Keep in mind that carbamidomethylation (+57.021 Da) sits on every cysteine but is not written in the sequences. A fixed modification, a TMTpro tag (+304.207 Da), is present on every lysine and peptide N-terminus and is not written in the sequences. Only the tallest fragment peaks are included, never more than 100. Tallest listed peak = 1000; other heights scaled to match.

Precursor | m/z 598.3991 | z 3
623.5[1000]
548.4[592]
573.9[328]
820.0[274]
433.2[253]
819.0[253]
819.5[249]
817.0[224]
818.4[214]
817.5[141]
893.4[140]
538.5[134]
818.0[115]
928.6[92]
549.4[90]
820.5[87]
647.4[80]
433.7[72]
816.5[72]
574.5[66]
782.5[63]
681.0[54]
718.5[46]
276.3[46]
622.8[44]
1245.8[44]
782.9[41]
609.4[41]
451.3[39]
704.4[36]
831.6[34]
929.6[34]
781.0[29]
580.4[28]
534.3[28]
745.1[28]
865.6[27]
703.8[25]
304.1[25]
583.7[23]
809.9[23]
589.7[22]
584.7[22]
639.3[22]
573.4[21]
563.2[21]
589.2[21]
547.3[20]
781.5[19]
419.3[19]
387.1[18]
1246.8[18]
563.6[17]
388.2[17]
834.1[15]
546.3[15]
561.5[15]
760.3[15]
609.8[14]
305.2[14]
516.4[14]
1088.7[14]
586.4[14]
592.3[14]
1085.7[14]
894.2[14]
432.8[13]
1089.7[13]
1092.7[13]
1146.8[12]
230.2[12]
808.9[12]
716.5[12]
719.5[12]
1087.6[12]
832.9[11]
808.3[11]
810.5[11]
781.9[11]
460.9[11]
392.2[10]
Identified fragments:
433.2,b2
451.3,y1
538.5,b5++
548.4,y2
549.4,y2 iso1
573.9,b6++
623.5,b7++
647.4,y3
681.0,y7++
718.5,y4
719.5,y4 iso1
831.6,y5
865.6,b3
928.6,y6
929.6,y6 iso1
1245.8,b7
1246.8,b7 iso1
Possible peptides:
1. GAKPLAVPK: high
Molecular formula: C65[13C]21H148N14[15N]6O19 | Precursor error: -0.1 ppm | Share of listed intensity explained: 49% | Bonds covered: 7 of 8 | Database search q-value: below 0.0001 | Protein match: 6-phospho-beta-glucosidase (KY5_2803, A0A291Q7X4) | Protein positions: 348-356 | Species: Streptomyces formicae | Measured neutral mass: 1792.175 Da

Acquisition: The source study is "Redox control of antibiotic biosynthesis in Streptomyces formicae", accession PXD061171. Sample source (organism): Streptomyces formicae. Conditions of this sample: material: whole-cell biomass; medium: SFM agar; time: 5 days growth. Enzymatic digestion was performed using trypsin. Instrument: Orbitrap Eclipse; fragmentation: CID. Expect fragment mass errors of up to 0.5 m/z.